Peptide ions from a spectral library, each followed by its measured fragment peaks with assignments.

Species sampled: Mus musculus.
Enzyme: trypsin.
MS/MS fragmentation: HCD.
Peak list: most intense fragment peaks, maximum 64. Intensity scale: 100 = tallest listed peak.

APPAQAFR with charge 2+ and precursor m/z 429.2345
69.070 5
70.066 62 imm(P)
72.081 16
74.061 3
84.045 7 imm(Q-NH3)
84.081 10
86.097 100
87.056 1
91.058 4
98.984 3
101.071 7 imm(Q)
102.055 4
105.066 2
110.072 21
112.087 1 imm(R-NH3)
120.081 7 imm(F)
129.102 11
130.086 7
136.076 3
141.102 66 a2
147.113 12
155.081 3
167.055 4
169.097 32 b2
170.060 1
173.092 3
173.128 7
175.119 11 y1
183.149 5
187.144 3
199.180 8
201.087 3
201.124 4
207.325 16
207.337 2
216.098 2
221.128 2
227.175 1
297.155 3 internal PAQ
303.177 3
303.302 7
341.019 3
345.190 16 y6^2
357.250 3
359.028 22
368.192 2 internal PAQA
379.208 3
381.198 1
393.224 1 y3
393.716 50 y7^2
411.849 2
417.984 1
418.235 3
418.686 4
432.220 6
468.221 1
521.282 4 y4
545.304 5
567.319 1
592.320 7 y5
628.339 3
672.347 1 y6-NH3
689.373 44 y6
743.367 3
Assignment confidence: 99%

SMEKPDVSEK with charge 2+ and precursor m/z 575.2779
143.082 13
147.113 34 y1
158.964 5
175.119 3
178.224 8
191.085 26 a2
219.080 16 b2
228.134 6
239.150 4
240.134 37
241.118 3
257.161 13
258.145 31 y2-H2O
262.139 10
275.171 14
276.155 5 y2
324.143 2
348.122 7 b3
363.187 11 y3
374.240 11
388.664 4
401.719 2 y7^2
435.199 12
438.842 4
448.239 5
457.234 7 y8-H2O^2
462.256 11 y4
466.240 5 y8^2
478.240 4
485.687 4
528.230 4 internal PDVSE
531.763 7 y9^2
533.201 6
543.282 5
543.782 5
550.225 100
565.772 6
566.274 14 parent-H2O^2
566.771 42
583.309 5
600.334 47
647.280 4
650.298 7
656.327 4 y6-H2O
674.335 61 y6
688.298 5 b6
702.333 4
715.365 4
748.326 5
763.384 8
776.320 55
787.366 5 b7
802.430 16 y7
832.419 4
847.397 12
874.409 6
875.388 42
888.433 3
892.424 19
913.461 6 y8-H2O
931.471 26 y8
975.450 6 a9
1003.449 38 b9
1021.464 26
Assignment confidence: 99%

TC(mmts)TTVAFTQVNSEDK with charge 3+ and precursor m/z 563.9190
120.081 85 imm(F)
129.102 46 y1-H2O
130.086 29 y1-NH3
136.076 24
147.113 51 y1
173.128 17 internal TV-CO
175.053 36
183.113 10 internal TV-H2O
185.092 24 internal TT-H2O
193.097 32
199.180 100
201.123 13 internal TV
203.102 10 internal TT
207.450 17
207.463 43
213.086 9
215.139 10
223.057 49 a2
227.102 9
227.175 33
230.113 14 internal TQ
251.052 21 b2
262.139 27 y2
275.207 35
284.160 13
303.297 25
334.088 11 b3-H2O
342.129 20
342.203 20
422.755 13
435.136 13 b4-H2O
450.247 12
457.156 13
478.213 28 y4
487.287 36
534.203 9 b5-H2O
575.231 13 y5-NH3
587.231 12
592.258 58 y5
600.370 14
605.241 11 b6-H2O
623.253 9 b6
627.261 9
665.862 13
674.366 67
691.325 69 y6
731.878 28
737.429 21
748.359 12
788.923 10
802.356 31 y7-NH3
819.384 26 y7
861.444 14
907.416 29
907.534 19
920.432 31 y8
976.471 15
981.399 18
1049.491 10 y9-H2O
1067.497 9 y9
1073.528 10
1120.525 13 y10-H2O
1122.632 10
1138.530 10 y10
Assignment confidence: 99%

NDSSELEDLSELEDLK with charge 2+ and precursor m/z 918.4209
129.102 16 y1-H2O
130.086 7 y1-NH3
136.076 7
147.113 16 y1
175.072 6 internal SS
184.072 8
202.082 18 a2
213.087 5
215.139 6 internal EL-CO
216.098 7
217.082 8 internal SE
218.918 5
230.077 94 b2
243.134 8 internal EL
245.077 5 internal ED
260.197 27 y2
286.103 10
299.098 26 b3-H2O
303.297 65
317.110 29 b3
330.166 6 internal SEL
341.109 5
358.161 5 internal LED
368.120 20
375.223 26 y3
386.129 22 b4-H2O
401.129 5
469.193 5
470.149 6
480.136 7
496.228 7
497.165 7
504.267 24 y4
515.175 28 b5-H2O
533.184 19 b5
557.220 5
574.232 8
593.217 6
597.223 8
617.353 33 y5
638.350 5
646.267 7 b6
661.267 7
668.373 5
670.306 9
687.320 16
723.353 5
746.393 23 y6
833.426 70 y7
890.338 5 b8
931.387 6
946.513 35 y8
1034.503 71
1044.475 6
1061.535 85 y9
1147.581 27
1172.567 18 y10-H2O
1190.577 100 y10
1260.659 5
1267.636 6
1303.664 94 y11
1432.704 34 y12
1519.739 49 y13
1606.772 34 y14
Assignment confidence: 99%

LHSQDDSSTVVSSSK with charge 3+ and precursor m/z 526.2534
110.071 21 imm(H)
120.081 5
129.102 30 y1-H2O
130.086 6 y1-NH3
136.076 5
147.076 5 internal SS-CO
147.113 13 y1
166.061 5
171.149 4
173.128 10 internal TV-CO
175.071 5 internal SS
175.119 7
189.087 8 internal ST
201.122 5 internal TV
207.793 83
207.806 11
209.017 4
216.098 7 internal SQ
216.134 4 y2-H2O
217.081 6
219.116 6
223.155 15 a2
224.139 5
234.124 7
234.145 17 y2
251.150 45 b2
303.298 41
321.176 15 y3
348.651 5 b6^2
374.155 4
379.707 5
390.197 6 y4-H2O
392.167 16 b7^2
408.209 61 y4
417.673 6
431.071 5
462.224 5
466.240 5 b4
470.163 5
482.937 16
503.729 6
504.271 35
507.277 100 y5
508.245 9
521.257 9
577.791 4
581.268 18 b5
606.346 51 y6
696.293 19 b6
704.127 4
707.394 34 y7
747.301 4
765.314 22 b7-H2O
783.326 17 b7
794.424 19 y8
834.333 6
852.350 18 b8-H2O
870.362 6 b8
880.421 4
881.465 5 y9
935.382 8
953.394 20 b9-H2O
971.406 7 b9
1306.766 5
Assignment confidence: 99%

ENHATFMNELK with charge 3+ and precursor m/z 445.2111
70.066 18
72.081 12
73.047 6
74.060 6 y1^2
84.045 8 imm(E-H2O)
84.081 12 imm(K-NH3)
86.097 42 imm(L/I)
87.056 3 imm(N)
91.058 20
100.112 22
101.071 3
102.055 9 a1
104.053 32 imm(M)
110.071 13 imm(H)
120.081 72 imm(F)
129.102 19 y1-H2O
130.086 10 y1-NH3
130.097 4
136.076 11
147.112 19 y1
149.045 10
167.055 17
175.118 4
197.128 3
201.123 3
208.357 6
208.369 7
216.097 3 a2
223.063 3
225.042 4
244.092 12 b2
244.165 4
246.090 3 internal MN
252.108 4 internal NH
254.119 3
259.110 5
260.196 14 y2
267.624 4
303.308 3
318.648 5
327.652 3
341.017 11
342.997 3
357.177 5 internal NEL
359.028 100
363.140 7 b3-H2O
367.270 9
371.228 5 y3-H2O
375.133 7 internal MNE
381.151 5 b3
389.238 4 y3
409.292 23
427.302 49
429.088 5
434.178 9 b4-H2O
452.189 5 b4
486.257 4 y4-NH3
491.199 3
503.282 19 y4
517.214 10
535.225 16 b5-H2O
553.235 5 b5
634.321 7 y5
682.293 3 b6-H2O
Assignment confidence: 99%